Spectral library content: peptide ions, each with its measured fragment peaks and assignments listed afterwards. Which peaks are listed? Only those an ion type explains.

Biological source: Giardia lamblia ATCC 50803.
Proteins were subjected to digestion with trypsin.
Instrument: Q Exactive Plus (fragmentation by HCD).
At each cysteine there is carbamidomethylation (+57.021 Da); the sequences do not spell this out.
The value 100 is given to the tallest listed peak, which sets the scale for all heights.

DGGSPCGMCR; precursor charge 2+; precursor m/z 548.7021
88.040	25	a1
145.061	17	a2
173.056	23	b2
175.119	18	y1
202.082	20	a3
230.077	50	b3
289.113	14	a4
299.099	14	b4-H2O
317.109	18	b4
335.149	8	y2
390.650	100	y6++
453.672	9	y8-H2O++
523.211	27	y4
683.241	24	y5
780.290	94	y6
Probability correct: 0.99

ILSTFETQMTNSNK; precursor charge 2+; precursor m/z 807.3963
120.081	27	imm. F
129.102	39	y1-H2O
130.087	13	y1-NH3
147.113	22	y1
199.180	100	a2
201.123	16	int(LS)
227.175	54	b2
244.130	9	y2-NH3
260.106	9	int(QM)
261.157	13	y2
277.120	7	int(FE)
296.197	9	b3-H2O
314.206	10	b3
348.188	13	y3
397.245	10	b4-H2O
462.232	14	y4
563.279	23	y5
676.302	9	y6-H2O
694.316	27	y6
798.878	10	precursor-NH3++
805.360	9	y7-NH3
822.380	20	y7
923.427	39	y8
1034.452	8	y9-H2O
1035.455	8	y9-H2O iso1
1052.470	35	y9
1199.535	32	y10
1300.582	14	y11
1387.620	47	y12
Probability correct: 0.99

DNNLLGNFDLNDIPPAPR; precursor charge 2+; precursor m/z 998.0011
169.098	1	int(PA)
175.118	1	y1
200.139	1	int(NL-CO)
212.067	1	b2-H2O
228.134	3	int(NL)
230.077	19	b2
272.171	10	y2
316.124	2	a3
327.094	4	b3-NH3
342.179	1	int(NNL)
344.120	26	b3
429.209	8	a4
439.192	1	b4-H2O
440.181	3	b4-NH3
440.261	6	y4
457.204	17	b4
520.290	5	y5-NH3
537.315	100	y5
553.266	3	b5-NH3
570.289	3	b5
627.311	6	b6
650.397	14	y6
724.333	3	b7-NH3
765.424	1	y7
871.399	1	b8-NH3
879.471	5	y8
888.418	1	b8
992.557	7	y9
1107.579	11	y10
1254.642	7	y11
1368.686	7	y12
1408.681	3	y13-NH3
1425.709	34	y13
1521.772	1	y14-NH3
1538.795	17	y14
1651.867	1	y15
Probability correct: 0.99